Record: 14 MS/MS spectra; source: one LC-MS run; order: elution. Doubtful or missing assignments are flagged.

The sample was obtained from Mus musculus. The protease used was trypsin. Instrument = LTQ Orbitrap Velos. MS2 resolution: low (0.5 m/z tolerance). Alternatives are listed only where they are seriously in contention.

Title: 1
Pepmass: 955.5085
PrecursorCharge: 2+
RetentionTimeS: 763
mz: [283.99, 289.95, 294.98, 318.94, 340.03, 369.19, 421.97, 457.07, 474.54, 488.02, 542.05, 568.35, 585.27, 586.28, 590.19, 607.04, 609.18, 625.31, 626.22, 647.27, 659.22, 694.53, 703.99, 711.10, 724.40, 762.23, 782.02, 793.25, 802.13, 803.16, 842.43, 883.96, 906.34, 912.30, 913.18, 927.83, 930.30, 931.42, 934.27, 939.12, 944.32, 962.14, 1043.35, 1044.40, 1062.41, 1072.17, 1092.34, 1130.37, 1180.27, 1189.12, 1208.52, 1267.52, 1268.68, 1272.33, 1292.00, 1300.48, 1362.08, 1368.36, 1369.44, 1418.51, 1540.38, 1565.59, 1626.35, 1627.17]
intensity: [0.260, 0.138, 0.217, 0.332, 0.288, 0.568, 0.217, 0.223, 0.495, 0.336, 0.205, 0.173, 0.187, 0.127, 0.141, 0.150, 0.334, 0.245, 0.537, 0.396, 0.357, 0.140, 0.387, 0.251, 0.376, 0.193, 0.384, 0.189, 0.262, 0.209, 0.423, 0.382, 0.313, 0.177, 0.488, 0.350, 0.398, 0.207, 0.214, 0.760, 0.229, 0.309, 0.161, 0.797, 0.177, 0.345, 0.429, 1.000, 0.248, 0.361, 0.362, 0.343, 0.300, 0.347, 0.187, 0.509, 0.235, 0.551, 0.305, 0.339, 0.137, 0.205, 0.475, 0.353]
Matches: {"EKGNLTHSLQVTQQQAK": 0.90}
Calculated mass: 1909.0017 Da
Fragment matches: 1130.37: y10 | 1368.36: y12 | 626.22: b6-NH3 | 930.30: y8 | 1267.52: y11 | 1418.51: b13-H2O | 1369.44: y12 M+1 | 1268.68: y11 M+1 | 802.13: y7 | 625.31: b6-H2O or y11-H2O 2+ | 931.42: y8 M+1 | 542.05: b5 | 762.23: b7-H2O | 912.30: y8-H2O | 1043.35: y9

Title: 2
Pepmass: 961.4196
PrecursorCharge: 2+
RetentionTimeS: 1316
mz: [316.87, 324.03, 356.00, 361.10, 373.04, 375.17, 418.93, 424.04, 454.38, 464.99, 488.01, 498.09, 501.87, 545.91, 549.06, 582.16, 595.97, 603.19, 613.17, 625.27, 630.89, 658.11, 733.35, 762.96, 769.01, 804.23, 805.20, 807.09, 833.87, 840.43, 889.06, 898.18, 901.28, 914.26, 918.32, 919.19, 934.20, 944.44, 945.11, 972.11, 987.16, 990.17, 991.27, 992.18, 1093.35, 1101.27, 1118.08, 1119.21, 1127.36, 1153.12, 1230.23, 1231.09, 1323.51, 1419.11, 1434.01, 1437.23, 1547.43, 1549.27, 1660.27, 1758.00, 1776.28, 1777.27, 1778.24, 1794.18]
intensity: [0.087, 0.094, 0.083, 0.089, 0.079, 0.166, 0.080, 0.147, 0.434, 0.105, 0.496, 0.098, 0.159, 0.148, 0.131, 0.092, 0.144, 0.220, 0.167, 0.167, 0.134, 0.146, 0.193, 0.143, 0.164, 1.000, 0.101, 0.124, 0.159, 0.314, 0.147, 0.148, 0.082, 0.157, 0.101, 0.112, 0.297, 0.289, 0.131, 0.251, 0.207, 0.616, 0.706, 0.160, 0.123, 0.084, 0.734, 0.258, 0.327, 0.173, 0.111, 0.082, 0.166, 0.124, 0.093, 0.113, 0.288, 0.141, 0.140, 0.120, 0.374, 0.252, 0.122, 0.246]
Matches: {"(ac)-MDQEEEKGEGGSDLLDK": 0.90, "MDQEEEK(ac)GEGGSDLLDK": 0.05}
These differ only in where the modification sits.
Calculated mass: 1920.8259 Da
Fragment matches for the leading candidate: 804.23: y8 | 1118.08: b9 or y11 | 990.17: y10 | 488.01: y4 | 1547.43: b14 | 972.11: b8-NH3 | 603.19: y5 | 375.17: y3 | 914.26: b7-H2O | 545.91: b4 | 658.11: b5-NH3 | 805.20: y8 M+1

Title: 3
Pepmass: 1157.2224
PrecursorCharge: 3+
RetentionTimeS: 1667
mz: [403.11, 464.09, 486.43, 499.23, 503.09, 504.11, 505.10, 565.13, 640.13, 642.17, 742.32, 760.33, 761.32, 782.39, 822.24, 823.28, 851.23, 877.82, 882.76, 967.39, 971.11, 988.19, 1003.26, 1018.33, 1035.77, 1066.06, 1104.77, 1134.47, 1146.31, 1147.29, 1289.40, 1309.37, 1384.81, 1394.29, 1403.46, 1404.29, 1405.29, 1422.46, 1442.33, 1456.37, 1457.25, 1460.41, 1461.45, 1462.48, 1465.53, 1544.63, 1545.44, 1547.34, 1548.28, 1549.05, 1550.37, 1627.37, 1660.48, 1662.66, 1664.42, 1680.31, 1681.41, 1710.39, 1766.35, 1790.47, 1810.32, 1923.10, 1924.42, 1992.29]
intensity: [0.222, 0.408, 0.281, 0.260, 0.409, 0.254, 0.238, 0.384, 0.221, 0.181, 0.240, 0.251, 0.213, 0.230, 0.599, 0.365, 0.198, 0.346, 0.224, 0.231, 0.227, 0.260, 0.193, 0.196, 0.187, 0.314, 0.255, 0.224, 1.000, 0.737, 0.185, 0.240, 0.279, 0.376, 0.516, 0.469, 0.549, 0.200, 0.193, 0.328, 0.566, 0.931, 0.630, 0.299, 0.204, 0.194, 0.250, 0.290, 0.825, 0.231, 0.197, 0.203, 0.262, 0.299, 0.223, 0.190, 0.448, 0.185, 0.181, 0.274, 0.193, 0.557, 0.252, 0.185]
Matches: {"IIIFEQENFQGHSHELSGPC(cam)PNLKETGMEK": 0.90}
Calculated mass: 3468.6442 Da
Fragment matches: 1146.31: y10 | 1460.41: y13 | 1147.29: y10 M+1 | 1461.45: y13 M+1 | 822.24: y7 | 1403.46: y12 | 1404.29: y12 M+1 | 464.09: y4 | 565.13: y5 | 823.28: y7 M+1 | 1456.37: b12 | 1662.66: b14-H2O or b29 2+ | 1547.34: y14 | 1660.48: y15 | 1104.77: y20 2+ | 1134.47: b9 | 1289.40: y11-NH3

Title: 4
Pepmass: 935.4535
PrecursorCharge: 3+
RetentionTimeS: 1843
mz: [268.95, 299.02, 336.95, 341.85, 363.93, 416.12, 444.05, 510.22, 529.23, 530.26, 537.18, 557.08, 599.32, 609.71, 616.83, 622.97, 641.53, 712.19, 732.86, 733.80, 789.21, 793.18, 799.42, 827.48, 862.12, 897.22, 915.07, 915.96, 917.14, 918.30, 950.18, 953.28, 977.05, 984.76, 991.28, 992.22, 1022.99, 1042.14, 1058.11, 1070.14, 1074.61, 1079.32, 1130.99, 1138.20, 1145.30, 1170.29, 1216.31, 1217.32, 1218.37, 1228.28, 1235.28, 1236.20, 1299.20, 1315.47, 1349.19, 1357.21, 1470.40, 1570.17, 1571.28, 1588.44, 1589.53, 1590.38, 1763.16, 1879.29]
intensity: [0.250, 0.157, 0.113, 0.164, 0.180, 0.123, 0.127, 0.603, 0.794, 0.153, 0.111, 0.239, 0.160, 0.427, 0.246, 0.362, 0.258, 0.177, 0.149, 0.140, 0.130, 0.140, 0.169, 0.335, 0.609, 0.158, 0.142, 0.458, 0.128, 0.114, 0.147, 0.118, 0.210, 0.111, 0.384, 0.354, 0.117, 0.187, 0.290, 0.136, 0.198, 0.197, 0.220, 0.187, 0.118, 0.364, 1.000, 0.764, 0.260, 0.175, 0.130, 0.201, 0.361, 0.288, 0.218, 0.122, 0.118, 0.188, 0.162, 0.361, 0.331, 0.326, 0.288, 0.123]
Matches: {"KLMHMADTIEEGTMPKEMSDIIQR": 0.99}
Calculated mass: 2803.3377 Da
Fragment matches: 1216.31: y10 or y21 2+ | 529.23: y4 | 862.12: y7 | 510.22: b4 | 991.28: y8 | 1170.29: b10 | 622.97: b5-H2O | 1588.44: b14 | 1299.20: b11 | 1589.53: b14 M+1 | 1315.47: b23 2+ | 1138.20: b20 2+ | 712.19: b6 | 530.26: y4 M+1 | 416.12: y3

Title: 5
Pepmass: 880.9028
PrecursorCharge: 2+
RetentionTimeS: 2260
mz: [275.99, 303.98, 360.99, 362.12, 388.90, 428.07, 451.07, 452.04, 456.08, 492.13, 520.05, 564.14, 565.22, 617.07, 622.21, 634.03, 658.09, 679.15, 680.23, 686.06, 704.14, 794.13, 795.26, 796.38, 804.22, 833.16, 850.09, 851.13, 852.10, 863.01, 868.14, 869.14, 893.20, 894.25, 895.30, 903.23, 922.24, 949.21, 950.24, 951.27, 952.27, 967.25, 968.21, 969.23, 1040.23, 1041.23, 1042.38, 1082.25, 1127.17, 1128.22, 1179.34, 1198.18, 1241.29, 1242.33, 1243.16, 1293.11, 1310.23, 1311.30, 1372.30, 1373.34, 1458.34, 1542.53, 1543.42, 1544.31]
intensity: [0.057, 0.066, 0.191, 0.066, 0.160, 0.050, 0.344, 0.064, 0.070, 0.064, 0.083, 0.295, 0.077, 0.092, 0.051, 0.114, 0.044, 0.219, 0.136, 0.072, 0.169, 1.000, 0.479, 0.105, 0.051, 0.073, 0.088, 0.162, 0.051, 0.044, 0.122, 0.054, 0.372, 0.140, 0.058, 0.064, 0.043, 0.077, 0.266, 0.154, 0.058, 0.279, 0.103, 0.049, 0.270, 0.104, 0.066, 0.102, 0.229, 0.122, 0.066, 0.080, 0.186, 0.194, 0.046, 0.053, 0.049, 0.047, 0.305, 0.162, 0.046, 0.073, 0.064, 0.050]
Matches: {"GYKC(cam)LEC(cam)GDAFALEK": 0.55}
Fragment matches: 893.20: b7-H2O | 1372.30: b12 | 950.24: b8-H2O | 1373.34: b12 M+1 | 951.27: b8-H2O M+1 | 894.25: b7-H2O M+1 | 492.13: b4-NH3 | 275.99: y2 | 622.21: b5

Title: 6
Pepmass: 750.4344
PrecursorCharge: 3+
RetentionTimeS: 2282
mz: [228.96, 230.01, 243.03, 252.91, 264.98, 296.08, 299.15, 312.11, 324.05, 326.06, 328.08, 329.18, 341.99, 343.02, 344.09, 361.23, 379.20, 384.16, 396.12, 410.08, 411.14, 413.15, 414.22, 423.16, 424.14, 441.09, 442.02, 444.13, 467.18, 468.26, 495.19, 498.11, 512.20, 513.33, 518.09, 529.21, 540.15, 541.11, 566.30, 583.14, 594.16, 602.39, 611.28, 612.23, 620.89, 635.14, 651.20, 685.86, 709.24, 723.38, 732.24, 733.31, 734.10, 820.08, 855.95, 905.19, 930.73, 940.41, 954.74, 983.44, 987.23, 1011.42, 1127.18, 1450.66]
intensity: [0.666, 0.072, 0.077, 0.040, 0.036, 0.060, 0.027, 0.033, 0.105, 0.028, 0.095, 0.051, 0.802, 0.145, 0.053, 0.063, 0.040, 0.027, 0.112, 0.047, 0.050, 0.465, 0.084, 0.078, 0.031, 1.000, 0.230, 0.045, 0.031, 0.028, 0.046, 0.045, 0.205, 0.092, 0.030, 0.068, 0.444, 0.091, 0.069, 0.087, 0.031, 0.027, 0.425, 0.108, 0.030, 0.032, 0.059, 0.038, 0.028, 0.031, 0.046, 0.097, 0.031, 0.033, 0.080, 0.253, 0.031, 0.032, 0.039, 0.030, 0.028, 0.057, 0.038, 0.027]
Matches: {"VELVVAPAGVTLKEANEILQR": 0.90}
Calculated mass: 2248.2791 Da
Fragment matches: 441.09: b4 | 341.99: b3 | 228.96: b2 | 413.15: a4 | 540.15: b5 | 611.28: b6 | 905.19: y17 2+ | 442.02: b4 M+1 | 512.20: y4-NH3 or a5 | 612.23: b6 M+1 | 324.05: b3-H2O | 541.11: b5 M+1 | 583.14: a6 | 423.16: b4-H2O | 566.30: b12-H2O 2+ | 529.21: y4

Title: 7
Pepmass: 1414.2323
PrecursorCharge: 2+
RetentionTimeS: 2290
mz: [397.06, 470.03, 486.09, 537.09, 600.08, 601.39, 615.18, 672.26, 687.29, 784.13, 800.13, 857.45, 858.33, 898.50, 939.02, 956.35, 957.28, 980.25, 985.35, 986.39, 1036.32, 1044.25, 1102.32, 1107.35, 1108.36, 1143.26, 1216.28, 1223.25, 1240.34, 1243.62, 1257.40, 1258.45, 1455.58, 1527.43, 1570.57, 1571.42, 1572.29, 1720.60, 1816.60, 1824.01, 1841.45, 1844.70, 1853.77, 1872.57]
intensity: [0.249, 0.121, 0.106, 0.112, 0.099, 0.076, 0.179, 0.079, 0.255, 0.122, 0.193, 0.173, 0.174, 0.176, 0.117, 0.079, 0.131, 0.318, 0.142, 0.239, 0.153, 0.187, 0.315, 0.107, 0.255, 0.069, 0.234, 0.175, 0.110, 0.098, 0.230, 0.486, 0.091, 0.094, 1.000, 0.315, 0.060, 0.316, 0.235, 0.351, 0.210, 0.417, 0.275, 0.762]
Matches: {"KLGC(cam)EVLGVSVDSQFTHLAWINTPR": 0.90}
Calculated mass: 2826.4487 Da
Fragment matches: 1570.57: y13 | 1720.60: b16 | 1571.42: y13 M+1 | 1853.77: y16-H2O | 687.29: b6 | 986.39: y17 2+ or b18 2+ | 1257.40: b12 | 800.13: b7 | 857.45: y7 or b8 | 470.03: y4-NH3 | 1240.34: b12-NH3 | 1107.35: y9 | 600.08: y5 | 1455.58: b14-NH3 | 956.35: b9

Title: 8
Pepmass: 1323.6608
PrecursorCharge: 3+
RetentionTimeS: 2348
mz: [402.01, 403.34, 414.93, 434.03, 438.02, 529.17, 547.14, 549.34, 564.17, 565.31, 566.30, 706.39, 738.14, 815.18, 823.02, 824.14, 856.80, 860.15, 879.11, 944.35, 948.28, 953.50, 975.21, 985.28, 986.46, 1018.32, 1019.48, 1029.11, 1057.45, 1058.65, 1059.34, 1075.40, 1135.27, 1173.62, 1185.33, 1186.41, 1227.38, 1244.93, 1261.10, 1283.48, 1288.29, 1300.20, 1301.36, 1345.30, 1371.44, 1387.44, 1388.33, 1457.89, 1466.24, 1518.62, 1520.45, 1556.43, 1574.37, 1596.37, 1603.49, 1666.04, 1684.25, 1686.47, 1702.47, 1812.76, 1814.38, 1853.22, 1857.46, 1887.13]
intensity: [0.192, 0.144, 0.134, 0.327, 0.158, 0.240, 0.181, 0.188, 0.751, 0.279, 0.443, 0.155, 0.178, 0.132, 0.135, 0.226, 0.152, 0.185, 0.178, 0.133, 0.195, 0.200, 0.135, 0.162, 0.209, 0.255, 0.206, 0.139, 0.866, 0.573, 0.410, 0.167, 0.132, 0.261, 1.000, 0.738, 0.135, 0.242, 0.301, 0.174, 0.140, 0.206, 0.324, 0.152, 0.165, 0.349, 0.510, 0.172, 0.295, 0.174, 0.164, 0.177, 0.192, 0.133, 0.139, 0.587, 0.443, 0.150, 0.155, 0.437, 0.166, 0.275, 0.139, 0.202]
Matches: {"KVQHAPPEMGPQPSAEASWQFFMSDKPLNLSVSLSK": 0.90}
Calculated mass: 3967.9601 Da
Fragment matches: 1057.45: y10 | 564.17: b5 | 1666.04: b30-H2O 2+ | 1058.65: y10 M+1 | 1812.76: y16 | 1387.44: y13 | 434.03: y4 | 565.31: b5 M+1 | 1018.32: b9 | 529.17: y10 2+ or b10-H2O 2+ | 1019.48: b9 M+1 | 547.14: b5-NH3 | 1283.48: b12-NH3 or y12-NH3 | 1518.62: y14 | 1075.40: b10

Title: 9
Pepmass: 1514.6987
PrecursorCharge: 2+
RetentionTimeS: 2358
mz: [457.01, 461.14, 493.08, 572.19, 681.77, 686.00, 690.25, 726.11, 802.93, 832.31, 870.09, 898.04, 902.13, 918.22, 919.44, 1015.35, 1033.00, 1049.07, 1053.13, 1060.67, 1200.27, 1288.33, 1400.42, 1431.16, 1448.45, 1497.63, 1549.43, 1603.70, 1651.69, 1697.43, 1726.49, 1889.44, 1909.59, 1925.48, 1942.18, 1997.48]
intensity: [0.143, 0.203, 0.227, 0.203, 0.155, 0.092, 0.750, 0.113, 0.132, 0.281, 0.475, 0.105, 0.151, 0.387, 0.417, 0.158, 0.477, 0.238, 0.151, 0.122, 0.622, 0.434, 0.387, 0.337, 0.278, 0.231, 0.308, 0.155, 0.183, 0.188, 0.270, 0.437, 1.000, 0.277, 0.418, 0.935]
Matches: {"FLDDNNIVTSSGDTTC(cam)ALWDIETGQQK": 0.90}
Calculated mass: 3027.3768 Da
Fragment matches: 1909.59: y17 | 690.25: y6 | 1288.33: y11 | 918.22: y8 | 1549.43: y13 | 832.31: b7 | 1448.45: y12 | 1049.07: y19 2+ | 1015.35: b9-NH3 | 802.93: y7

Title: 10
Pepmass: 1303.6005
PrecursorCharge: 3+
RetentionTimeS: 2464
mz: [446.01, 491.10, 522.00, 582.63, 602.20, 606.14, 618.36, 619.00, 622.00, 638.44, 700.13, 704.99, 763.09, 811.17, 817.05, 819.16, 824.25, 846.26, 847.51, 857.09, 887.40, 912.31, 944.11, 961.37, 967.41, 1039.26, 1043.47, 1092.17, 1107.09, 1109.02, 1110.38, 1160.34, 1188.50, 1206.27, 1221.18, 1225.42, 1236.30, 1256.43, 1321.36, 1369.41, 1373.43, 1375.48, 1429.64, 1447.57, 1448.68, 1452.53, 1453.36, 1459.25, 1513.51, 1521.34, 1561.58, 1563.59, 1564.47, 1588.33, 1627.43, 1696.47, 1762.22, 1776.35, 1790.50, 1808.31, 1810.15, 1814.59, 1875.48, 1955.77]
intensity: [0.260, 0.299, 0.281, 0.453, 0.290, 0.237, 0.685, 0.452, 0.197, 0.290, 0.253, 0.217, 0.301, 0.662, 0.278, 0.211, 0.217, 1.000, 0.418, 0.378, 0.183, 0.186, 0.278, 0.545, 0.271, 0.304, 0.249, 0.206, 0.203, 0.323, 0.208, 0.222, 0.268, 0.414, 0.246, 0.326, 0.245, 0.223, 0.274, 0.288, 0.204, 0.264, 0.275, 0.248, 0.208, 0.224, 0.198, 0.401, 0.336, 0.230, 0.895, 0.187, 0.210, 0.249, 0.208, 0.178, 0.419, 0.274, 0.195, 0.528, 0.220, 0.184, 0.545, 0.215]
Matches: {"M(ox)VDEDQDEEEEKDSILGQLQNLQNMDLDTIKEK": 0.90}
Calculated mass: 3907.7827 Da
Fragment matches: 846.26: y7 | 1561.58: y13 | 618.36: y5 | 961.37: y8 | 1808.31: b31-H2O 2+ or b15 | 1206.27: y10 | 491.10: b4 | 1429.64: y12-H2O | 1188.50: y10-H2O | 1588.33: y27 2+ | 1447.57: y12 | 1236.30: b10 | 606.14: b5 | 1110.38: b19 2+ | 1448.68: y12 M+1 | 1092.17: y9 | 1107.09: b9 | 1790.50: b15-H2O | 1696.47: b29 2+

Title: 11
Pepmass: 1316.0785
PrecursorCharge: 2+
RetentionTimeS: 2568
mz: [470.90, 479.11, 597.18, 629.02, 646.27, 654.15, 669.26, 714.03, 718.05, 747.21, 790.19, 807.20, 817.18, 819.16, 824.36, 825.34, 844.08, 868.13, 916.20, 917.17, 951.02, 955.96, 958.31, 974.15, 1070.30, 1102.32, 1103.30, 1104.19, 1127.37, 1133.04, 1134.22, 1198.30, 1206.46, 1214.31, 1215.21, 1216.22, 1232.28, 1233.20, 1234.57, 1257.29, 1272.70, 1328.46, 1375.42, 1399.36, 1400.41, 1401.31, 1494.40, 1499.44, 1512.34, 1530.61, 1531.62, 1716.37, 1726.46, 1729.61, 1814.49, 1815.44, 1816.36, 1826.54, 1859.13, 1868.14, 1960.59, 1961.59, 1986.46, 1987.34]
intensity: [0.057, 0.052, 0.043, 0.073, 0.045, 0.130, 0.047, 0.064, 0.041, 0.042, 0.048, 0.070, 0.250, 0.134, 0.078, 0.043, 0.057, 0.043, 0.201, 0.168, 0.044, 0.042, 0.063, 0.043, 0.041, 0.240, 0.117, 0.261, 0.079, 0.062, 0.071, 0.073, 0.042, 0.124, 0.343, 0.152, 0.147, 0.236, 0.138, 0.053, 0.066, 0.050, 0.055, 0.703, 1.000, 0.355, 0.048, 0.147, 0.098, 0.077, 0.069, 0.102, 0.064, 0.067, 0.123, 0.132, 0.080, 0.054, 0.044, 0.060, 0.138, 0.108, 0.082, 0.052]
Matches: {"GNTMEIQEDDVPSLWVYGFC(cam)DR": 0.90}
Calculated mass: 2630.1417 Da
Fragment matches: 1399.36: y11 | 1215.21: y9 | 817.18: y6 | 1102.32: y8 | 916.20: y7 | 1216.22: y9 M+1 | 1232.28: b11 | 1960.59: b17-NH3 | 1815.44: b16 M+1 | 654.15: y5 | 1214.31: b11-H2O | 1814.49: b16 | 1103.30: y8 M+1 | 1961.59: b17-NH3 M+1 | 1512.34: b14-NH3 | 629.02: b6-NH3 | 1198.30: y9-NH3 | 807.20: y13 2+ | 646.27: b6 | 597.18: y4

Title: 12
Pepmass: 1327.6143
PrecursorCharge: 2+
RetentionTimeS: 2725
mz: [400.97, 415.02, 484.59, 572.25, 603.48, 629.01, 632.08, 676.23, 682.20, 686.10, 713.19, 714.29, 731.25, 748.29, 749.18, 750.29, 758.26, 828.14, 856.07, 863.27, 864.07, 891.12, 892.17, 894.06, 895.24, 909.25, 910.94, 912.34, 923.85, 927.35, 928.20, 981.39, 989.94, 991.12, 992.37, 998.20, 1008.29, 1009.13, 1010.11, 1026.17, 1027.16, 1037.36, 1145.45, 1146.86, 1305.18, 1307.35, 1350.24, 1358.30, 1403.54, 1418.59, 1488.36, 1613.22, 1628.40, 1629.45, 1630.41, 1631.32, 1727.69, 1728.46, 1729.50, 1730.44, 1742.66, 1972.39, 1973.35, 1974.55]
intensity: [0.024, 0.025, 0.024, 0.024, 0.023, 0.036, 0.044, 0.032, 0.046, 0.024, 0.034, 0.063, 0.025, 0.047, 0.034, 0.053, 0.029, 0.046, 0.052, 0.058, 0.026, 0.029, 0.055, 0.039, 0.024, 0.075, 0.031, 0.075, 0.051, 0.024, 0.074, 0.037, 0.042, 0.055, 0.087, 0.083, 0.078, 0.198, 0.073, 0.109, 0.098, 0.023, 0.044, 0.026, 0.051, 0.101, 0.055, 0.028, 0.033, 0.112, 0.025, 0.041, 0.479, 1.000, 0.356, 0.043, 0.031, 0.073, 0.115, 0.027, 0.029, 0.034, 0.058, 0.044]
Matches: {"YNPGSYSSAVPLLC(cam)SYFFEAEPR": 0.90}
Calculated mass: 2653.2159 Da
Fragment matches: 1628.40: y13 | 1009.13: b10-NH3 | 1418.59: y11 | 1026.17: b10 | 998.20: a10 | 1008.29: b10-H2O | 909.25: b9-H2O | 1010.11: b10-NH3 M+1 | 856.07: b8 | 1305.18: y10 | 748.29: y6 | 682.20: b6 | 828.14: a8 | 1145.45: y9 | 1727.69: y14 | 1742.66: b16-NH3 | 415.02: b4-NH3 | 400.97: y3 | 927.35: b9

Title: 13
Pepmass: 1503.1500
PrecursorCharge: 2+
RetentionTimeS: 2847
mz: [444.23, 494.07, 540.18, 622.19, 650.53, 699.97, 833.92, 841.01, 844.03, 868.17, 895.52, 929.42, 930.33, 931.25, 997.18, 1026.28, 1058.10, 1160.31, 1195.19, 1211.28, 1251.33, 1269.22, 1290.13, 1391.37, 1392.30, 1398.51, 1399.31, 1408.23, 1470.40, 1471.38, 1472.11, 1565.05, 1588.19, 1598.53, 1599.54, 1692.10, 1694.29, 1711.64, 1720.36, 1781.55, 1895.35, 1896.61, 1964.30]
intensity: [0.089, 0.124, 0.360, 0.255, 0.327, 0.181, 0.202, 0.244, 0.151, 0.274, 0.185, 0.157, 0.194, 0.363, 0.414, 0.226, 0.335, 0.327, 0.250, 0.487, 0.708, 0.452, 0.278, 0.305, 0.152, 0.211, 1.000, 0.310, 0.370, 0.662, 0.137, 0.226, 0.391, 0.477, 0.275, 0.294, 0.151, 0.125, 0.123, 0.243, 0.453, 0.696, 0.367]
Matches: {"QWEIC(cam)DDYPSLQAMGWFNNEVGSMK": 0.90}
Calculated mass: 3004.2830 Da
Fragment matches: 1399.31: y12 | 1251.33: y11-NH3 | 1211.28: y10 | 1598.53: y14 | 1470.40: y13 | 540.18: b4-NH3 | 1599.54: y14 M+1 | 1781.55: y16-NH3 | 930.33: b7-NH3 | 699.97: b5-NH3 | 1711.64: y15 | 1720.36: b14-NH3 | 444.23: b3

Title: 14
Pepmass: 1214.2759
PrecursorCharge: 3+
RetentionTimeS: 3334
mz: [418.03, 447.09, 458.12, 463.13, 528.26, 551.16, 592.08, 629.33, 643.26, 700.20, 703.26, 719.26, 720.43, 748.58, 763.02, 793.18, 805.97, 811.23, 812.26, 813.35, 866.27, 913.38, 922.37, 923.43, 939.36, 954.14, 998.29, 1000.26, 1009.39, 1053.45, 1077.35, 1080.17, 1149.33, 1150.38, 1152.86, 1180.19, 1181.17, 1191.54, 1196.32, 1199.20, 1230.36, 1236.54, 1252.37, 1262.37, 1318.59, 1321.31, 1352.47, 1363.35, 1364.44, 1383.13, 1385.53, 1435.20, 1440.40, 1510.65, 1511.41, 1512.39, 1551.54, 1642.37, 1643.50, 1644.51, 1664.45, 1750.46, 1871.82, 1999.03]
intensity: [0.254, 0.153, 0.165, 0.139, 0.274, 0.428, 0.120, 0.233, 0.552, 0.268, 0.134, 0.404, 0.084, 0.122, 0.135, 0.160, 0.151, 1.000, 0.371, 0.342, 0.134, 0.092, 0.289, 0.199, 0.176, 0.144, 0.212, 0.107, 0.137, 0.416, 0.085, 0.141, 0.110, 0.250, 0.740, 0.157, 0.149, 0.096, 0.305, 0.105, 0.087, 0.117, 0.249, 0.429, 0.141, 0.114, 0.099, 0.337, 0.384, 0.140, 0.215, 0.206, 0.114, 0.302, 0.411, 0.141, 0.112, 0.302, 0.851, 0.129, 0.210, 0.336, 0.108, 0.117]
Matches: {"KLGDNTYPFLLTFPDYLPC(cam)SVM(ox)LQPAPQDVGK": 0.90}
Calculated mass: 3639.7993 Da
Fragment matches: 811.23: y8 | 643.26: y6 | 1262.37: b11 | 812.26: y8 M+1 | 1363.35: b12 | 1510.65: b13 | 1642.37: y15 | 922.37: y9-NH3 | 528.26: b5 or y5-H2O | 418.03: y4 | 629.33: b6 | 1385.53: y13 | 923.43: y9-NH3 M+1 | 939.36: y9 | 793.18: y8-H2O | 1999.03: b17 | 1149.33: b10 | 1000.26: b17 2+ | 1199.20: y11